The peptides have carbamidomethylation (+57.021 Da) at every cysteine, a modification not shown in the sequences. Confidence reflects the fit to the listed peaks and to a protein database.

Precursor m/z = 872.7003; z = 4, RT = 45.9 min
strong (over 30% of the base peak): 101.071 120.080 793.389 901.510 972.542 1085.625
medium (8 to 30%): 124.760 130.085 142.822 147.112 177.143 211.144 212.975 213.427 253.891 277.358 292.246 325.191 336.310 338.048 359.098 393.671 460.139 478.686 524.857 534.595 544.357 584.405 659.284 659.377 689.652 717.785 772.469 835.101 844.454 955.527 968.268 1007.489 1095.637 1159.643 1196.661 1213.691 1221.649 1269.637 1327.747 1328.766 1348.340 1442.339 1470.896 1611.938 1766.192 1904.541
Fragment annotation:
  147.112 y1 +K
  544.357 y4 +RQI
  659.377 y5 +D
  772.469 y6 +L
  901.510 y7 +E
  972.542 y8 +A
  1085.625 y9 +L
  1213.691 y10 +Q
  1327.747 y11 +N
  793.389 b7
  1007.489 b19²⁺
  130.085 y1-NH3
  955.527 y8-NH3
  1196.661 y10-NH3
  101.071 immonium Q
  120.080 immonium F
Candidates:
1) ALREAHDAFRSSLSSAQADFNQLAELDRQIK | probable, 90%
PTMs: none | Elemental formula: C149H239N47O50 | Calculated monoisotopic mass: 3486.7604 Da | Precursor mass error: +3.4 ppm | Protein: Spectrin alpha chain, non-erythrocytic 1 (SPTAN1, Q13813) | Position in protein: 2128-2158 | Measured neutral mass: 3486.772 Da | Order not fixed by the main ion series: A1-D7, A8-D19, R28-I30

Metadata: Source species: Homo sapiens. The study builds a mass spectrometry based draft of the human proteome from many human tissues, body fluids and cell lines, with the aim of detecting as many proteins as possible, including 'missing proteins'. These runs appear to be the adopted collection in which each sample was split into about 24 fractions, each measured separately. The enzyme used for digestion was trypsin. Ions fragmented via HCD.